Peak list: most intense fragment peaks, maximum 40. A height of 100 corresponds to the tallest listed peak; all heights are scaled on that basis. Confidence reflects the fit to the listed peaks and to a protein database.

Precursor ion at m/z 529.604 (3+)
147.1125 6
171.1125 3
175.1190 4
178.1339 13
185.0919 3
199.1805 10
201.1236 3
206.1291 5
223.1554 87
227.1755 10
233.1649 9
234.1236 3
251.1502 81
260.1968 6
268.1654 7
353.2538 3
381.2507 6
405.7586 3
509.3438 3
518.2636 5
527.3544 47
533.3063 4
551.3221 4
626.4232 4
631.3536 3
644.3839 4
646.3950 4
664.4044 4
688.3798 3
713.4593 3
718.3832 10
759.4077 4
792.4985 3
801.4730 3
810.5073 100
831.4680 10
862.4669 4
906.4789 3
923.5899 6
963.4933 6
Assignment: FLQEYFDGNLK(+57.02)R
Confidence: less likely
Matched peaks: 175.12 y1, 233.16 a2, 518.26 b4, 644.38 y5, 759.41 y6, 906.48 y7

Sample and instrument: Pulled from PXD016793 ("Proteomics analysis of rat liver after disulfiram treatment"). Sample: Rattus norvegicus. The sample: strain: Sprague-Dawley; material: liver; treatment: disulfiram; dose: 100 mg/kg body weight; medium: standard diet; time: 12 weeks. Digestion was done with trypsin. Spectra were recorded on Q Exactive using HCD fragmentation.